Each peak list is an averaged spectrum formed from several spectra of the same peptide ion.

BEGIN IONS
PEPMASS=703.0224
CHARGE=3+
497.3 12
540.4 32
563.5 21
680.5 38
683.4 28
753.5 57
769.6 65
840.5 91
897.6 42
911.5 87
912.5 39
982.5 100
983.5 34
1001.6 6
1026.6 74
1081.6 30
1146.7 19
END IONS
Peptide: RVAAAAASAQEVAASAGESSFR (90%)
Intensity explained: 92%
Backbone bonds with an ion: 8 of 21
Matched peaks: 540.4 b(6), 563.5 b(12)++, 680.5 b(8)-H2O, 753.5 y(7), 769.6 b(9), 840.5 y(8), 897.6 b(10), 911.5 y(9), 912.5 y(9) iso1, 982.5 y(10), 983.5 y(10) iso1, 1026.6 b(11), 1081.6 y(11)

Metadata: Organism: Zea mays. MS/MS fragmentation: HCD. MS2 resolution: low (0.5 m/z tolerance).